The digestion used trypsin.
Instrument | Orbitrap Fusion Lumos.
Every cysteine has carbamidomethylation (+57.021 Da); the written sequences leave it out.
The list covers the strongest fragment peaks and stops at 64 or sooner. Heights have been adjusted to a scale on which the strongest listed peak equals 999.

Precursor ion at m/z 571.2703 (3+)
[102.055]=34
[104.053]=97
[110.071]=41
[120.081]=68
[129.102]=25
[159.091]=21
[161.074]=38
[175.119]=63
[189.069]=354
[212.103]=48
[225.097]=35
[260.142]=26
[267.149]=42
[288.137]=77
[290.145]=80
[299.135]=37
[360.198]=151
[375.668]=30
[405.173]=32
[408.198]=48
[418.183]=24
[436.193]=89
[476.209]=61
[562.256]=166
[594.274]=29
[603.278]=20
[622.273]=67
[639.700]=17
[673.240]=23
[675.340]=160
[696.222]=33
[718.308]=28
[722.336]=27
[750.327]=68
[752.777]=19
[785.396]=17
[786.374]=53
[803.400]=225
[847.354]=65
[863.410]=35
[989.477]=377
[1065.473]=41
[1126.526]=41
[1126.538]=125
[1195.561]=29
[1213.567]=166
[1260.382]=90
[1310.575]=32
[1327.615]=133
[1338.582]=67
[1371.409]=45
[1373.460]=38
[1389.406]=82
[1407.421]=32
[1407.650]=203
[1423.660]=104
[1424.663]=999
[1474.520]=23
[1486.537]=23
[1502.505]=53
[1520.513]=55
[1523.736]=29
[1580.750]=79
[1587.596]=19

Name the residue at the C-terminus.
Arginine, written R.

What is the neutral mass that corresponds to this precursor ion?
1710.789 Da, from (m/z − 1.00728) × 3.

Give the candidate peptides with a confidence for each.
MGVPNSHWQLSDANR 0.99

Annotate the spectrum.
- y1+, 175.119
- y3+, 360.198
- y5+, 562.256
- y6+, 675.340
- y7+, 803.400
- y8+, 989.477
- y9+, 1126.538
- y10+, 1213.567
- y11+, 1327.615
- y12+, 1424.663
- y13+, 1523.736
- y14+, 1580.750
- b2+, 189.069
- b3+, 288.137
- y7-H2O+, 785.396
- y7-NH3+, 786.374
- y10-H2O+, 1195.561
- y11-NH3+, 1310.575
- y12-NH3+, 1407.650
- a2+, 161.074
- a3+, 260.142
- int PN, 212.103
- int SH, 225.097
- int PNS, 299.135
- int PNSH, 436.193
- int PNSHW, 622.273
- int PNSHWQ, 750.327
- Imm-M, 104.053
- Imm-H, 110.071
- Imm-W, 159.091

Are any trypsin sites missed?
No missed sites.